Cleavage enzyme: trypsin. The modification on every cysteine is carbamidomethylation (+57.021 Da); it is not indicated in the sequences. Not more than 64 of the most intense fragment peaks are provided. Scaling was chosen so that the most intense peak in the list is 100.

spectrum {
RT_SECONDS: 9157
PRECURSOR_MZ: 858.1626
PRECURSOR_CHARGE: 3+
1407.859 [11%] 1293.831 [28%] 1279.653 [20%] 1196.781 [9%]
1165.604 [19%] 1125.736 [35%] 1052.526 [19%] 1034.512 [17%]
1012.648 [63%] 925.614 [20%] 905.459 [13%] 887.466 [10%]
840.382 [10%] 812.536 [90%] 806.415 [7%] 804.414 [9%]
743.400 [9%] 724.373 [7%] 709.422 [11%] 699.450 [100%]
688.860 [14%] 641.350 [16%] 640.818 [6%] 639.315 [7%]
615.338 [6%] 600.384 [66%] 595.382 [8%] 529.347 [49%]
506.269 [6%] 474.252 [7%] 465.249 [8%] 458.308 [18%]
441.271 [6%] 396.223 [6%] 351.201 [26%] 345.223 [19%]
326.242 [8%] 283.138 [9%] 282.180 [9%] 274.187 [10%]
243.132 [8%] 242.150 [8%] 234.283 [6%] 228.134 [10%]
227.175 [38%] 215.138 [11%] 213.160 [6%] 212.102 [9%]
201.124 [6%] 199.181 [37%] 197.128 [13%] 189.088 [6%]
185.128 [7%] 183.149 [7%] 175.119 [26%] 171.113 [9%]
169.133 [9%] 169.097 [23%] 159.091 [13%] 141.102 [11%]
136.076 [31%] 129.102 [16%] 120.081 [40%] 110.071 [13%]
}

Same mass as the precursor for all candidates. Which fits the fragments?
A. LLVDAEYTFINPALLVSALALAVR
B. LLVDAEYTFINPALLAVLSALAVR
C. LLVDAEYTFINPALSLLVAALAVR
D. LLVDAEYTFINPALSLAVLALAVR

C

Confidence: almost certain
Fragment ions: imm F = 120.081, imm Y = 136.076, internal PA-CO = 141.102, internal PA = 169.097, internal VA = 171.113, y1 = 175.119, internal AL = 185.128, a2 = 199.181, internal LS = 201.124, internal NP = 212.102, internal LV = 213.160, b2 = 227.175, internal IN = 228.134, internal VAA = 242.150, y2 = 274.187, internal PAL = 282.180, internal NPA = 283.138, b3 = 326.242, y3 = 345.223, internal INPA = 396.223, b4 = 441.271, y4 = 458.308, y5 = 529.347, internal PALSLL = 595.382, y6 = 600.384, b6 = 641.350, y7 = 699.450, b7 = 804.414, y8 = 812.536, b8 = 905.459, y9 = 925.614, y10 = 1012.648, b9-H2O = 1034.512, b9 = 1052.526, y11 = 1125.736, b10 = 1165.604, y12 = 1196.781, b11 = 1279.653, y13 = 1293.831, y14 = 1407.859